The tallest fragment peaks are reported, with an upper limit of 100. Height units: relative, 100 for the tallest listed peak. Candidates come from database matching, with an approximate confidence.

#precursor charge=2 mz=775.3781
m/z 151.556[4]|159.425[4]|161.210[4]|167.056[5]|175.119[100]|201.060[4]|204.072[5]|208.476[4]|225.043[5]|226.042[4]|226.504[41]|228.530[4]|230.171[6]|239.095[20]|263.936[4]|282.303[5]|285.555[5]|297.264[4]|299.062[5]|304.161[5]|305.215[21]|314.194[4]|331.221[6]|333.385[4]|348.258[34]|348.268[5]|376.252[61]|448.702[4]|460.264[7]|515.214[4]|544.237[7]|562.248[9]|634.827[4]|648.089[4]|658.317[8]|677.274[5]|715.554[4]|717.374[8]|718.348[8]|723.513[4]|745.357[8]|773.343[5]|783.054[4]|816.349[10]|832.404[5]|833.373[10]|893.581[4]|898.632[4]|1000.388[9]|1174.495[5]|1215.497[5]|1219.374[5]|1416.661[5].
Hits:
- (tmtpro)-APEDDEEERR - 0.98
Modified residues: a TMTpro tag on the N-terminus
Elemental formula: C56[13C]7H101N17[15N]2O26
Explained intensity: 54%
Cleavages seen: 6 of 9
Protein match: Mitochondrial inner membrane m-AAA protease component paraplegin (Spg7, Q7TT47)
Position in protein: 120-129
Taxon: Rattus norvegicus
Precursor neutral mass: 1548.742 Da
Order not shown by the fragments: P2-D4
Labelled peaks: 175.119 [y1], 331.221 [y2], 460.264 [y3], 718.348 [y5], 833.373 [y6], 1174.495 [y9], 376.252 [b1], 717.374 [b4], 832.404 [b5], 314.194 [y2-NH3], 816.349 [y6-NH3], 348.258 [a1], 544.237 [internal-EEER], 305.215 [whole tag]

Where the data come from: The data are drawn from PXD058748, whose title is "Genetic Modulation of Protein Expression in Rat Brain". Taxon: Rattus norvegicus. For digestion, trypsin was used. Tandem mass spectra were obtained on Orbitrap Fusion by means of HCD fragmentation.